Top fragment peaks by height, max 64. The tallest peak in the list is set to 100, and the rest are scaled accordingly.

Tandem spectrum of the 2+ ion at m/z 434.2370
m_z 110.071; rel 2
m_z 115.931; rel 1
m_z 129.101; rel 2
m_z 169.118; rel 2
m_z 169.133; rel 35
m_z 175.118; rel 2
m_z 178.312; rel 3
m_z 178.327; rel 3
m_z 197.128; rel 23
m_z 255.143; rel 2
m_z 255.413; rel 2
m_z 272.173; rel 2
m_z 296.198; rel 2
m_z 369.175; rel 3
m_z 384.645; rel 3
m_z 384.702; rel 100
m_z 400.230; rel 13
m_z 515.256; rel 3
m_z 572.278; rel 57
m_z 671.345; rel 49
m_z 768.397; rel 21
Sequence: VPVGDQPR
ID confidence: 99%
Mods: none | Calculated mass: 866.4610 Da | Precursor mass error: -1.8 ppm | Explained intensity: 95% | Backbone bonds with an ion: 7 of 7 | Residues the ladder does not order: none
Peak annotations: 169.133 = a2 | 175.118 = y1 | 197.128 = b2 | 255.143 = y2-NH3 | 272.173 = y2 | 296.198 = b3 | 369.175 = internal PVGD | 384.702 = y7^2 | 400.230 = y3 | 515.256 = y4 | 572.278 = y5 | 671.345 = y6 | 768.397 = y7

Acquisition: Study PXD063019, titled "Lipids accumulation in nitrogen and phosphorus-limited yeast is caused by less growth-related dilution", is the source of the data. The study covers Yarrowia lipolytica and Rhodotorula toruloides. Conditions of this sample: strain: IFO0880; material: cells; method: label-free data-dependent acquisition, Orbitrap Fusion Lumos. Proteins were proteolysed with trypsin. Fragmentation technique: HCD.